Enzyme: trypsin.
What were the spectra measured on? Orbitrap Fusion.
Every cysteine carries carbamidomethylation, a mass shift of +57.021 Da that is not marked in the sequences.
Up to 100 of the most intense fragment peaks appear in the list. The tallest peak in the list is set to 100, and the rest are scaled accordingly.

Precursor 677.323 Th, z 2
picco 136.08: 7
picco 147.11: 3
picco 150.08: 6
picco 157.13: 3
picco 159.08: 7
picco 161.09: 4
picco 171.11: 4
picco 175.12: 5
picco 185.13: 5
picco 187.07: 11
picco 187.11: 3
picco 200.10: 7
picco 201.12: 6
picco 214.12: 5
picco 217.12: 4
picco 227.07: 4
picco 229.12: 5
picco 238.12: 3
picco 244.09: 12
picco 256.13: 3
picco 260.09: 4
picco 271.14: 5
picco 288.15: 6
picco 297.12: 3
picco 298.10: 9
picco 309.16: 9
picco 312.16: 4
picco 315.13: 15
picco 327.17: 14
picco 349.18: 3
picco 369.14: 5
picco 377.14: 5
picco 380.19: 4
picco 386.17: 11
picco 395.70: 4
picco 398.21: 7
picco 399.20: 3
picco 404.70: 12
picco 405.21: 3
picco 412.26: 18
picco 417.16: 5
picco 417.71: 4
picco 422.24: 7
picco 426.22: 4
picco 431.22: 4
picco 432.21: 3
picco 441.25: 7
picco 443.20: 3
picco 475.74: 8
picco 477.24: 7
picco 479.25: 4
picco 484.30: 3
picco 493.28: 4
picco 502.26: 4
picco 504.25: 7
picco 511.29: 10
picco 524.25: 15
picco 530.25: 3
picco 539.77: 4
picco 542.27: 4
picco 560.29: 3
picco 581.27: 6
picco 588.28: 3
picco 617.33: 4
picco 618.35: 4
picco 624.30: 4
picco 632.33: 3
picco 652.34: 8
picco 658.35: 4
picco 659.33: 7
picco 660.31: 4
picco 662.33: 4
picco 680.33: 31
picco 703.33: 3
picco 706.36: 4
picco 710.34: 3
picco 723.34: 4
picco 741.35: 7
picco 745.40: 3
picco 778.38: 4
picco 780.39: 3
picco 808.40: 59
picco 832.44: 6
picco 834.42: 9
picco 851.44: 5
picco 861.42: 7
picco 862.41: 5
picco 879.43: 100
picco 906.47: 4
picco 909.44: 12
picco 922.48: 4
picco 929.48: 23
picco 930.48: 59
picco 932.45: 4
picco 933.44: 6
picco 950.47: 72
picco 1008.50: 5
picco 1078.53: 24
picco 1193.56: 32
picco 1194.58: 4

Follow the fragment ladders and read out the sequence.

With a charge of 2+, the precursor at m/z 677.323 amounts to 1352.631 Da as a neutral molecule.

For the b series, read from the N-terminus and start from a proton (1.007):
b2 159.08: +158.07 = possibly A + S, or G + T (order not shown)
b? 524.25: +365.17 = unidentified residues
b? 581.27: +57.02 = G
b? 680.33: +99.06 = V
b? 808.40: +128.07 = Q
b? 879.43: +71.03 = A
b? 950.47: +71.04 = A
b? 1078.53: +128.06 = Q
b? 1193.56: +115.03 = D
Mass difference, last b ion to MH+ minus H2O: 142.07 = perhaps A + A

Putting the steps together: (158.07 Da)(365.17 Da)GVQAAQD(142.07 Da). This is not a full sequence.

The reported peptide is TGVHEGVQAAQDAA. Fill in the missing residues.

The gap of 158.07 is TG, calculated 158.069.
The gap of 365.17 is VHE, calculated 365.170.
The gap of 142.07 is AA, calculated 142.074.
The whole peptide comes to 1352.632 Da, against 1352.631 measured.

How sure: almost certain
Fragment annotation:
879.43 → b9
950.47 → b10
808.40 → b8
1193.56 → b12
680.33 → b7
1078.53 → b11
524.25 → b5
315.13 → internal AQD
244.09 → internal QD
404.70 → b8(2+)
386.17 → y4-H2O
187.07 → internal EG
475.74 → b10(2+)
652.34 → a7
861.42 → b9-H2O
200.10 → internal QA
159.08 → b2
581.27 → b6
933.44 → b10-NH3
851.44 → a9
862.41 → b9-NH3
271.14 → internal QAA
932.45 → b10-H2O
662.33 → b7-H2O
431.22 → b9-H2O(2+)
539.77 → b11(2+)
395.70 → b8-H2O(2+)
161.09 → y2
399.20 → internal QAAQ
588.28 → b12-H2O(2+)